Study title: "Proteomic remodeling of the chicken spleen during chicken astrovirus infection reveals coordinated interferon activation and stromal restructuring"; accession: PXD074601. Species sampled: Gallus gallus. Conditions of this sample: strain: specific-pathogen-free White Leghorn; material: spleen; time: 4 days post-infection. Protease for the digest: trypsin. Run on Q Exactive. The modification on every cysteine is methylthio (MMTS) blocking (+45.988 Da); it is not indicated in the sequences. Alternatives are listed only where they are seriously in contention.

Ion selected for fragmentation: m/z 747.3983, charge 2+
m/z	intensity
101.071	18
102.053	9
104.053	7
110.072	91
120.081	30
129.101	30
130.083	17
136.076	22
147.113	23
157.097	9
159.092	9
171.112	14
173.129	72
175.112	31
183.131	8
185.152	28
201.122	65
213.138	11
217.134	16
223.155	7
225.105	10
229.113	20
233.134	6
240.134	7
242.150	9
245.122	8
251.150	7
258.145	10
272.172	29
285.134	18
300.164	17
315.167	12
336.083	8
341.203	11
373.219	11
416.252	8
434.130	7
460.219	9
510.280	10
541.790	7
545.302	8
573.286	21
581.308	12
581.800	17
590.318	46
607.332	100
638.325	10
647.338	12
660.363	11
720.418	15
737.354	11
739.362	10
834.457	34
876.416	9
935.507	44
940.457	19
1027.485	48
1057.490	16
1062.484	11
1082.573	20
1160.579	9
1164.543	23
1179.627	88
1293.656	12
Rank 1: SINPFTNLPHTPR, probability 99%
PTMs: none
Calculated mass: 1492.7787 Da
Error: +2.3 ppm
Share of listed intensity explained: 54%
Neutral mass: 1492.782 Da
Specificity: one end was not made by the enzyme
Fragment assignments:
101.071	18	?
102.053	9	?
104.053	7	?
110.072	91	imm(H)
120.081	30	imm(F)
129.101	30	?
130.083	17	?
136.076	22	?
147.113	23	?
157.097	9	?
159.092	9	?
171.112	14	?
173.129	72	a2
175.112	31	?
183.131	8	?
185.152	28	?
201.122	65	b2
213.138	11	?
217.134	16	?
223.155	7	?
225.105	10	?
229.113	20	?
233.134	6	?
240.134	7	?
242.150	9	?
245.122	8	?
251.150	7	?
258.145	10	?
272.172	29	y2
285.134	18	?
300.164	17	?
315.167	12	b3
336.083	8	?
341.203	11	?
373.219	11	y3
416.252	8	?
434.130	7	?
460.219	9	int(NPFT)
510.280	10	y4
541.790	7	y9²⁺
545.302	8	?
573.286	21	?
581.308	12	y10-H2O²⁺
581.800	17	y10-NH3²⁺
590.318	46	y10²⁺
607.332	100	y5
638.325	10	?
647.338	12	y11²⁺
660.363	11	?
720.418	15	y6
737.354	11	?
739.362	10	?
834.457	34	y7
876.416	9	?
935.507	44	y8
940.457	19	?
1027.485	48	?
1057.490	16	?
1062.484	11	?
1082.573	20	y9
1160.579	9	?
1164.543	23	?
1179.627	88	y10
1293.656	12	?